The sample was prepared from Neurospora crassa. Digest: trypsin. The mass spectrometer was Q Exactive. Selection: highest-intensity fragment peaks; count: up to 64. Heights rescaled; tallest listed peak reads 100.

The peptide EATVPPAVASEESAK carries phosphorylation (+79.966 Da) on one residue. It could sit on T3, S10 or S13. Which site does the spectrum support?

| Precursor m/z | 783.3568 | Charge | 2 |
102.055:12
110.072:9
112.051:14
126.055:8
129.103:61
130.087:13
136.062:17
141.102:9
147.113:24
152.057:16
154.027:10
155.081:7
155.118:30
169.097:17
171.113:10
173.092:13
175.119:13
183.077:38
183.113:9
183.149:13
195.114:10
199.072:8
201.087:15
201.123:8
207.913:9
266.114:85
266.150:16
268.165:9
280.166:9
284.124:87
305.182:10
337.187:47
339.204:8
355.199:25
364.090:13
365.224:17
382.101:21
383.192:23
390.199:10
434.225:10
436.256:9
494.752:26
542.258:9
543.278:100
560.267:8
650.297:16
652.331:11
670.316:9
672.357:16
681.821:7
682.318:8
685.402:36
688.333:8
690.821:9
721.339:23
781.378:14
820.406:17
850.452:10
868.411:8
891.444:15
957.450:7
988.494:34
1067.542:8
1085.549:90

The answer is T3, corresponding to EAT(+79.97)VPPAVASEESAK. There is a fit between y11++ at 543.278, y10 at 988.494 and y11 at 1085.549 and T3, and none between y11++ at 543.278, y10 at 988.494 and y11 at 1085.549 and S10. Ion(s) y11++ at 543.278, y10 at 988.494 and y11 at 1085.549: match for T3, no match for S13.

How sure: 99%
Peaks accounted for:
y1: 147.113
y3: 305.182
y4: 434.225
y6: 650.297
y7: 721.339
y8: 820.406
y9: 891.444
y10: 988.494
y10++: 494.752
y11: 1085.549
y11++: 543.278
b2: 201.087
b3: 382.101
y1-H2O: 129.103
y1-NH3: 130.087
y2-NH3: 201.123
y11-H2O: 1067.542
b2-H2O: 183.077
b3-H3PO4: 284.124
b3-H2O: 364.090
b4-H3PO4: 383.192
a1: 102.055
a2: 173.092
internal PA-CO: 141.102
internal PA: 169.097
internal AV: 171.113
internal PP: 195.114
internal PPA: 266.150
internal PAV: 268.165
internal PAVA: 339.204
internal PPAVA: 436.256